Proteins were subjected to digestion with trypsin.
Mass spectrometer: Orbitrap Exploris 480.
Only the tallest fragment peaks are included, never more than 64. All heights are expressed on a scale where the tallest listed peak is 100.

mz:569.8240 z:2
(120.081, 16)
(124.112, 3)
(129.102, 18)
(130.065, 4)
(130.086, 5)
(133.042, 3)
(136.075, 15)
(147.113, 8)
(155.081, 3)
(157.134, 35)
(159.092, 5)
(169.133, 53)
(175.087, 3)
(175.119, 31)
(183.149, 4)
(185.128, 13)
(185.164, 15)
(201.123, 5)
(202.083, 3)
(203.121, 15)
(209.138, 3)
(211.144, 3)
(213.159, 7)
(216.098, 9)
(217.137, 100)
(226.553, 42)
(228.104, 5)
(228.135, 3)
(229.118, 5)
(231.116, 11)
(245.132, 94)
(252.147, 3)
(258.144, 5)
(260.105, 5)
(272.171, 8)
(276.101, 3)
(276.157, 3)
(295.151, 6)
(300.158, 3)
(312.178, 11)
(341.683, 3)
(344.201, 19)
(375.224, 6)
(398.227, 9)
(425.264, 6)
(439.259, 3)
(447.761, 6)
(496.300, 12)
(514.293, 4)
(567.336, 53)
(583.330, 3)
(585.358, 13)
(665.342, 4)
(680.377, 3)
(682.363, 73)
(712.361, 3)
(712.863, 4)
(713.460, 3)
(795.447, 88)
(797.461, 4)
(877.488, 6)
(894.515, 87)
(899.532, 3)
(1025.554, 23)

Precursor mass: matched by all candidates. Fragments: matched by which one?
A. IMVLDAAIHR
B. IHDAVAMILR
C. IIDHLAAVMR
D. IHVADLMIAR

A
Matching the b and y ions to the spectrum gives 14 for A, 2 for B, 2 for C and 2 for D.

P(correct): 0.99
Fragment assignments: int. AI-CO (157.13) | y1+ (175.12) | int. AI (185.13) | int. VL-CO (185.16) | int. LD-CO (201.12) | int. MV-CO (203.12) | int. VL (213.16) | a2+ (217.14) | int. LD (229.12) | int. MV (231.12) | b2+ (245.13) | y2-NH3+ (295.15) | int. LDA (300.16) | y2+ (312.18) | y6++ (341.68) | b3+ (344.20) | y7++ (398.23) | y3+ (425.26) | y8++ (447.76) | y4+ (496.30) | y5+ (567.34) | y6-NH3+ (665.34) | y6+ (682.36) | y7+ (795.45) | y8-NH3+ (877.49) | y8+ (894.52) | y9+ (1025.55)